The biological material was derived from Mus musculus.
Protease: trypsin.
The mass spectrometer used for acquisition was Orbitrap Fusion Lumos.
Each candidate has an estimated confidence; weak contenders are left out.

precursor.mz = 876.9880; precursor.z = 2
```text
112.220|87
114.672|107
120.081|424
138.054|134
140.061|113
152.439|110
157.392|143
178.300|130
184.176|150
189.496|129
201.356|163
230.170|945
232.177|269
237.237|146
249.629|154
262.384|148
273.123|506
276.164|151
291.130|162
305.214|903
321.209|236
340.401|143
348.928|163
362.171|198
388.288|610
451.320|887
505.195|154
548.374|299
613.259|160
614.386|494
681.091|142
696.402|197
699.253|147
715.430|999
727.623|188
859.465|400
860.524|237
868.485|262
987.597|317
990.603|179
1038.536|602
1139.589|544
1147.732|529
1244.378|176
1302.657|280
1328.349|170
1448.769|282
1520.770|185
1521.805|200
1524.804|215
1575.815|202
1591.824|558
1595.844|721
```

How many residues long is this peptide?
9 residues in total.

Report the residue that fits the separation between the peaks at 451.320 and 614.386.
The two peaks differ by 163.066; this matches tyrosine (Y), residue mass 163.063.

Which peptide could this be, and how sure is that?
(ac)-TFAEDK(tmtpro)TYK(tmtpro) (confidence 0.99)

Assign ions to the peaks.
120.08 → immonium F
273.12 → b2-18
291.13 → b2
305.21 → whole tag
362.17 → b3
451.32 → y1
614.39 → y2
696.40 → y6^2
715.43 → y3
868.49 → parent-17^2
1038.54 → b6
1139.59 → b7
1147.73 → y4
1302.66 → b8

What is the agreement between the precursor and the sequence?
The calculated m/z comes out at 876.9868, for an error of +1.3 ppm.

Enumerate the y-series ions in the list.
y1, y2, y3, y4 and y6.